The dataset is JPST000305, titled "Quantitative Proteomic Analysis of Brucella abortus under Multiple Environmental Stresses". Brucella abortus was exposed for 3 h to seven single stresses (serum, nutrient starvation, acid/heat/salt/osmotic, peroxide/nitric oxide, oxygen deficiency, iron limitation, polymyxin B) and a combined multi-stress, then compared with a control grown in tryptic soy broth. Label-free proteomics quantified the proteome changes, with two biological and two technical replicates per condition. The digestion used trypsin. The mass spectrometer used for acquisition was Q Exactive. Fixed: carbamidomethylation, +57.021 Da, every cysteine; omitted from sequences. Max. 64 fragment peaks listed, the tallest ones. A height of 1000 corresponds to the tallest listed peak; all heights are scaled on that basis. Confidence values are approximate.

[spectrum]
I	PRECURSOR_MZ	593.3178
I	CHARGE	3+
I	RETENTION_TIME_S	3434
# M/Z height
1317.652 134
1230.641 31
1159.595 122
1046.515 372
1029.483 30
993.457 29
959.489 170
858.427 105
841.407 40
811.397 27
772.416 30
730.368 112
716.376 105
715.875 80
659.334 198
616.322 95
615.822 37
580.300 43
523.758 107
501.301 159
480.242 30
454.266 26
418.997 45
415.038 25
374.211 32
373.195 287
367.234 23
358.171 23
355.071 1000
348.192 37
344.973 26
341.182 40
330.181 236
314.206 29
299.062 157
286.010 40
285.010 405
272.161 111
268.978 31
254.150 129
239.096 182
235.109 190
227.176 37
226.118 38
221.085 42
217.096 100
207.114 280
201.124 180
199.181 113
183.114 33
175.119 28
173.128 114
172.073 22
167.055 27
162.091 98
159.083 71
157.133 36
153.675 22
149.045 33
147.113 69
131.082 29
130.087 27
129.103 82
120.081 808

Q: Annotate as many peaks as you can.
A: imm. F (120.081), y1-18 (129.103), y1-17 (130.087), y1 (147.113), SL-28 internal (173.128), SL-18 internal (183.114), LL-28 internal (199.181), SL internal (201.124), a2 (207.114), b2-18 (217.096), LL internal (227.176), b2 (235.109), LSA-18 internal (254.150), LSA internal (272.161), SLL internal (314.206), b3-18 (330.181), DKP internal (341.182), b3 (348.192), NDK internal (358.171), y8^2 (480.242), y4 (501.301), y9^2 (523.758), y10^2 (580.300), y11^2 (615.822), y5 (616.322), y12^2 (659.334), y13^2 (715.875), y13^2+i (716.376), y6 (730.368), y14^2 (772.416), y7-17 (841.407), y7 (858.427), y8 (959.489), y9-17 (1029.483), y9 (1046.515), y10 (1159.595), y11 (1230.641), y12 (1317.652)

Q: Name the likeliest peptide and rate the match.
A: {"FSLLSALSTQNDKPEK": 0.99}

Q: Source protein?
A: Beta-ketoacyl synthase (BruAb1_0865, Q57DQ3), residues 214 to 229.

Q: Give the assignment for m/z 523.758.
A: You are looking at y9^2 at m/z 523.758, which corresponds to the last 9 residues (STQNDKPEK), charge 2+.